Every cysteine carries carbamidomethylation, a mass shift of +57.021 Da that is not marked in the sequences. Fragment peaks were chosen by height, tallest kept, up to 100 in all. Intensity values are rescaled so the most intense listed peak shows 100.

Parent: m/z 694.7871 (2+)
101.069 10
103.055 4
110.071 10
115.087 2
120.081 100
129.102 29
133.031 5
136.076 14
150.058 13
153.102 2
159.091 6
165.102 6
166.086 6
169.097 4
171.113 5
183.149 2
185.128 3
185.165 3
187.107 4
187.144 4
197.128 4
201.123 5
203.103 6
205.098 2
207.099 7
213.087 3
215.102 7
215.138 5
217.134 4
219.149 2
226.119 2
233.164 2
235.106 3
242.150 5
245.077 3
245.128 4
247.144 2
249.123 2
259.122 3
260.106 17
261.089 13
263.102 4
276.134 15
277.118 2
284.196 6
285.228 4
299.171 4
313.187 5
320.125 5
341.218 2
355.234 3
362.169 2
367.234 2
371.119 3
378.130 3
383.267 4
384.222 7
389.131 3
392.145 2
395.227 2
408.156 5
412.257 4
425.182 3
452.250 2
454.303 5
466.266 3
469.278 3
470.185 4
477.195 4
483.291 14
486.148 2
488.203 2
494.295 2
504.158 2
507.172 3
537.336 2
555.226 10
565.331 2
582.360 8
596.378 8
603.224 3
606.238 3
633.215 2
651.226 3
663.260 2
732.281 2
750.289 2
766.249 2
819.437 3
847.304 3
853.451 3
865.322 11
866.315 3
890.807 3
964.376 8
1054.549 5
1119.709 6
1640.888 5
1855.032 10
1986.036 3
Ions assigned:
ion	m/z
y1	150.058
y3	425.182
b2	215.102
b3	362.169
b4	477.195
b5	606.238
b6	663.260
b7	750.289
b8	865.322
b9	964.376
y2-H2O	260.106
y2-NH3	261.089
y3-NH3	408.156
b7-H2O	732.281
b8-H2O	847.304
a2	187.107
internal DFD	378.130
internal DEGS	389.131
internal FDE	392.145
internal DFDE	507.172
immonium Q	101.069
immonium F	120.081
Likeliest peptide: VDFDEGSDVFQM
Conf.: very high, 99%
Elemental formula: C60H85N13O23S
Calculated mass: 1387.5602 Da
Error: -0.4 ppm
Explained intensity: 38%
Backbone bonds with an ion: 9 of 11
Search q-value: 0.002
Protein: Dolichyl-diphosphooligosaccharide--protein glycosyltransferase subunit MAGT1 (Magt1, Q9CQY5)
Species: Mus musculus
Precursor neutral mass: 1387.560 Da
Order not shown by the fragments: V1-D2, F10-Q11

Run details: The sample was sourced from Mus musculus. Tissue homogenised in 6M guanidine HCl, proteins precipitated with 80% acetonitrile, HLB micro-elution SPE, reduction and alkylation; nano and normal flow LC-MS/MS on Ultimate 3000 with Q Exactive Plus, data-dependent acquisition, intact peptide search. Sample details: extract: 80% acetonitrile supernatant, HLB solid phase extraction, reduced and alkylated peptides. Which protease was used? None; the peptides were measured undigested.